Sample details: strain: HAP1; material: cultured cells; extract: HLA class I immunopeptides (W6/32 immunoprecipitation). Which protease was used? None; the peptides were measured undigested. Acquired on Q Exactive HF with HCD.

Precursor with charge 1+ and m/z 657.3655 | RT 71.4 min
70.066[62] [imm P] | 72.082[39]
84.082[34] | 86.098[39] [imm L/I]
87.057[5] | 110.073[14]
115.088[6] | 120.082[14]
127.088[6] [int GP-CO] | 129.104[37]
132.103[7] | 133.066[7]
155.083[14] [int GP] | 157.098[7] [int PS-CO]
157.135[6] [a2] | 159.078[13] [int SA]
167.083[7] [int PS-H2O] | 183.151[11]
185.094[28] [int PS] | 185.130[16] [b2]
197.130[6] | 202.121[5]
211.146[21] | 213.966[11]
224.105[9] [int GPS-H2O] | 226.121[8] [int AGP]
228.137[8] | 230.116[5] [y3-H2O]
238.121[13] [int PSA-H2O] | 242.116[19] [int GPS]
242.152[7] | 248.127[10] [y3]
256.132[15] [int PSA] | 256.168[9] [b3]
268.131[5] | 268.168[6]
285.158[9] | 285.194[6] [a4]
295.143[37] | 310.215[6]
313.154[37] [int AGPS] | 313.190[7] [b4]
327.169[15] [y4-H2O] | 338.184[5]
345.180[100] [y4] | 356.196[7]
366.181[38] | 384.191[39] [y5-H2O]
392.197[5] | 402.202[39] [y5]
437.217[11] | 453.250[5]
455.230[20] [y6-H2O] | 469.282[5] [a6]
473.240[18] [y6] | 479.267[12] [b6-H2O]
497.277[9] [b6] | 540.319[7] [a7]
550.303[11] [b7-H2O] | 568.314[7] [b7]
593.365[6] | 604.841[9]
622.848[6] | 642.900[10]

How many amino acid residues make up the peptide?
8 residues.

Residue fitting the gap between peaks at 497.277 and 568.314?
For a gap of 71.037, the match is alanine (A), with residue mass 71.037.

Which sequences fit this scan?
LAAGPSAA - fairly high; GPSAAALA - very low

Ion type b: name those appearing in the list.
b2, b3, b4, b6 and b7.

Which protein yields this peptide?
Nuclear pore membrane glycoprotein 210 (NUP210, Q8TEM1), residues 17 to 24.

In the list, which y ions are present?
y3, y4, y5 and y6.